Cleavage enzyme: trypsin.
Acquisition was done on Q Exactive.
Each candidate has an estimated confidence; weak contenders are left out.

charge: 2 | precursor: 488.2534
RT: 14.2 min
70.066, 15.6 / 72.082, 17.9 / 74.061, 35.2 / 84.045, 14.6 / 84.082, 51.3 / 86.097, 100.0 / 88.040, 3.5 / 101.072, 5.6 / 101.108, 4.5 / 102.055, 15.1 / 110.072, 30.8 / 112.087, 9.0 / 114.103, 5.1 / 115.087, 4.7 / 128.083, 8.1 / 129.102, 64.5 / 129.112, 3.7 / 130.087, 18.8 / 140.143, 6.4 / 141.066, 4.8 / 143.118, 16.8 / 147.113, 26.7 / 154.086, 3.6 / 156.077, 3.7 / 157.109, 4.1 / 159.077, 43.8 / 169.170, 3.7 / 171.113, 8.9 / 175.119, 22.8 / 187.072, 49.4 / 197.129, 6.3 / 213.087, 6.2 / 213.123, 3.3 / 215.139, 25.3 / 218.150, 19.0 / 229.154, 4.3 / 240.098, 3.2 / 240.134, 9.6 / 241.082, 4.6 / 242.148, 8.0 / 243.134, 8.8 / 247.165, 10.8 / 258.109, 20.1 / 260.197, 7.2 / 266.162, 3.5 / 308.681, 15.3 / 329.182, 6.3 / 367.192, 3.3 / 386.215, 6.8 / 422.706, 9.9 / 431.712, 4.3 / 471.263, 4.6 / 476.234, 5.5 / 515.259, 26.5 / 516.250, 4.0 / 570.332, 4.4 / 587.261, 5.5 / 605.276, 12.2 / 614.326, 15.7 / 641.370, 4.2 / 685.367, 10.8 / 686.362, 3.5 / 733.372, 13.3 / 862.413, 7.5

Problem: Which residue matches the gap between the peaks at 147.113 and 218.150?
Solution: The two peaks differ by 71.037; this matches alanine (A), residue mass 71.037.

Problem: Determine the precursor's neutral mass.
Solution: 974.492 Da [(m/z − 1.00728) × 2].

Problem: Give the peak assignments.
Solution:
- E-H2O immonium, 84.045
- K-NH3 immonium, 84.082
- L/I immonium, 86.097
- K immonium, 101.108
- E immonium, 102.055
- y1-H2O, 129.102
- y1-NH3, 130.087
- y1, 147.113
- a2, 215.139
- y2, 218.150
- b2, 243.134
- y3-H2O, 329.182
- y6²⁺, 367.192
- y7-H2O²⁺, 422.706
- y7²⁺, 431.712
- y4, 476.234
- y5-H2O, 587.261
- y5, 605.276
- y6, 733.372
- y7, 862.413

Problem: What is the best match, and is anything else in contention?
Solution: IEKEEEAK, 0.99

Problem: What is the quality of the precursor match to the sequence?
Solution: The calculated m/z equals 488.2533; accordingly, the error equals +0.2 ppm.

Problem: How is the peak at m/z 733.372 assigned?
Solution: The m/z 733.372 peak is y6, meaning the last 6 residues (KEEEAK), charge 1+.

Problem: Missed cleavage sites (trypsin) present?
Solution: 1 missed, following K3.